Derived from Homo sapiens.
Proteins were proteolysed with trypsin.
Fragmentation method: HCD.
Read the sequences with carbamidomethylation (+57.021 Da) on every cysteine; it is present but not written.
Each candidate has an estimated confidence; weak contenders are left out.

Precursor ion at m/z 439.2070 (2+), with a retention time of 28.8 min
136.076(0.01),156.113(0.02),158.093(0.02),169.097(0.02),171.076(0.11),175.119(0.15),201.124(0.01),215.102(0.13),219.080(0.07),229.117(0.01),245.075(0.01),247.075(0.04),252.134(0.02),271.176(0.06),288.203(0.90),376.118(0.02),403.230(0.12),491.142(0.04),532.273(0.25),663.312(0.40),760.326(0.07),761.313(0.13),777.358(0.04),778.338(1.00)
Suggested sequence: VN[Deamidated]MEDLR (confidence 99%)
Modifications: deamidation on N2; Molecular formula: C35H60N10O14S; Calculated monoisotopic mass: 876.4011 Da; Precursor mass error: -1.9 ppm; Measured neutral mass: 876.399 Da; Order not shown by the fragments: none
Peak assignments: 778.338 [y6], 288.203 [y2], 663.312 [y5], 532.273 [y4], 175.119 [y1], 215.102 [b2], 761.313 [y6-NH3], 403.230 [y3], 219.080 [N[Deamidated]M-CO internal], 760.326 [y6-H2O], 271.176 [y2-NH3], 247.075 [N[Deamidated]M internal], 491.142 [N[Deamidated]MED internal], 376.118 [N[Deamidated]ME internal], 158.093 [y1-NH3], 245.075 [ED internal], 201.124 [DL-CO internal], 229.117 [DL internal]